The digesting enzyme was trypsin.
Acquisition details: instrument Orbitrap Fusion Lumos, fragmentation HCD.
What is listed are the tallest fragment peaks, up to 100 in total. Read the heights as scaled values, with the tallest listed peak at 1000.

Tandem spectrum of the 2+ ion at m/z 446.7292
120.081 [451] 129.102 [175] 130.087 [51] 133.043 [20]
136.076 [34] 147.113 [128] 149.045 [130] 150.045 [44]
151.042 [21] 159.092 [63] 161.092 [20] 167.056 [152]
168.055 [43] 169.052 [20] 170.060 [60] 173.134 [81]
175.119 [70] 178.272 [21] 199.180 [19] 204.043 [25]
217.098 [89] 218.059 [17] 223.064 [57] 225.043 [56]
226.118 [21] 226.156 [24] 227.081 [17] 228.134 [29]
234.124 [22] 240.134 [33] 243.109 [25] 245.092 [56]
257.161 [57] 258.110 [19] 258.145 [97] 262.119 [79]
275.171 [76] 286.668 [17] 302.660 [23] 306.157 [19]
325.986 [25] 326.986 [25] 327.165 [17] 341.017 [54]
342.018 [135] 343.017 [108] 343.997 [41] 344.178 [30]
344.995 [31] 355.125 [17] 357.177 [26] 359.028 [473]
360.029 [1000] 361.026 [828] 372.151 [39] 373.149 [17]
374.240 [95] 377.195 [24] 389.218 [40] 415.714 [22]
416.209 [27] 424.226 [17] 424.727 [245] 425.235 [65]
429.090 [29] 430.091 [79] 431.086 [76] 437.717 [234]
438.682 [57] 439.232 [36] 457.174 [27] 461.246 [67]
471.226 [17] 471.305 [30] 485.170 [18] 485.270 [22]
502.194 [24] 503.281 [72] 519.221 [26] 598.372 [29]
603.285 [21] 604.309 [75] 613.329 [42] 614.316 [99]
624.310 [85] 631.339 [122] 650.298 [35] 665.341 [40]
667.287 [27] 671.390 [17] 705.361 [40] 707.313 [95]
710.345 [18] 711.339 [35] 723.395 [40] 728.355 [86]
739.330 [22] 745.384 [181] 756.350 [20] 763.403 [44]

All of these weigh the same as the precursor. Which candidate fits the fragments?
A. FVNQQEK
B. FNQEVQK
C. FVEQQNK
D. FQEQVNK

Which one? B, FNQEVQK. The b and y ion matches total 2 for A, 8 for B, 3 for C and 2 for D.

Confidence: very high, 99%
Peaks accounted for:
| m/z | ion |
|---|---|
| 120.081 | F immonium |
| 745.384 | y6 |
| 129.102 | y1-18 |
| 147.113 | y1 |
| 631.339 | y5 |
| 614.316 | y5-17 |
| 258.145 | y2-17 |
| 374.240 | y3 |
| 728.355 | y6-17 |
| 262.119 | b2 |
| 275.171 | y2 |
| 503.281 | y4 |
| 257.161 | y2-18 |
| 245.092 | b2-17 |
| 130.087 | y1-17 |
| 613.329 | y5-18 |
| 372.151 | internal-NQE |
| 519.221 | b4 |
| 357.177 | internal-QEV |
| 502.194 | b4-17 |
| 234.124 | a2 |
| 485.270 | y4-18 |
| 373.149 | b3-17 |